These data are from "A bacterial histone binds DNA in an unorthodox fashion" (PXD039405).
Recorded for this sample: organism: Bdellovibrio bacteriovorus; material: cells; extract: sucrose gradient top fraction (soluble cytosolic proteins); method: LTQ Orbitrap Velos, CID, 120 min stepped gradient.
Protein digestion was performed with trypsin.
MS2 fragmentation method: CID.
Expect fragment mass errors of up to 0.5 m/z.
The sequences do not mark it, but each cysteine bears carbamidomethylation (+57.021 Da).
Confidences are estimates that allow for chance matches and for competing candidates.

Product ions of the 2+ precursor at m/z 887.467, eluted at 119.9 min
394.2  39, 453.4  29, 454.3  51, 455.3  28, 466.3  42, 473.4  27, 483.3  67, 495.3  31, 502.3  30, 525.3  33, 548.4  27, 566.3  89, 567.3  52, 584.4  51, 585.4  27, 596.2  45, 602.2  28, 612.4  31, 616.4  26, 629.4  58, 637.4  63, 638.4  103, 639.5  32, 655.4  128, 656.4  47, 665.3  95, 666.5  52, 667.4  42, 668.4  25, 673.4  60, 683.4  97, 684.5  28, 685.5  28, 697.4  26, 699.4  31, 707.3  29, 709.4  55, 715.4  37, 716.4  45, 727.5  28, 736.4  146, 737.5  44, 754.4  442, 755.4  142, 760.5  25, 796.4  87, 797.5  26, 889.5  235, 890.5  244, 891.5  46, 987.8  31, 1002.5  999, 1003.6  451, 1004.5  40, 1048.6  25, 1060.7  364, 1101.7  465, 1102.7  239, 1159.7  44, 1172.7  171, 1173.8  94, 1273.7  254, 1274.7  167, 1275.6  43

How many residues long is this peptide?
Number of residues: 17.

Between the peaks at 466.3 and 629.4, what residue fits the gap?
The gap is 163.1, which matches tyrosine (Y), residue mass 163.1.

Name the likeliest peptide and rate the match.
ASAASITAVIPYYGYAR, probability 99%

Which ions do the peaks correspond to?
m/z 1002.5: y8
m/z 1101.7: y9
m/z 1003.6: y8 13C
m/z 754.4: b9-H2O
m/z 1273.7: y11
m/z 1102.7: y9 13C
m/z 889.5: y7
m/z 1172.7: y10
m/z 1274.7: y11 13C
m/z 755.4: b9-H2O 13C
m/z 655.4: b8-H2O
m/z 1173.8: y10 13C
m/z 483.3: b6-H2O
m/z 637.4: y11++
m/z 673.4: b8
m/z 629.4: y5
m/z 584.4: b7-H2O
m/z 656.4: b8-H2O 13C
m/z 466.3: y4
m/z 612.4: y5-NH3
m/z 473.4: a6

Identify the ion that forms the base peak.
Ion y8 is the peak at m/z 1002.5: the last 8 residues (IPYYGYAR), charge 1+.

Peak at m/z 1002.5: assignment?
m/z 1002.5 is y8: the last 8 residues (IPYYGYAR), charge 1+.

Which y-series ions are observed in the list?
y4, y5, y7, y8, y9, y10 and y11.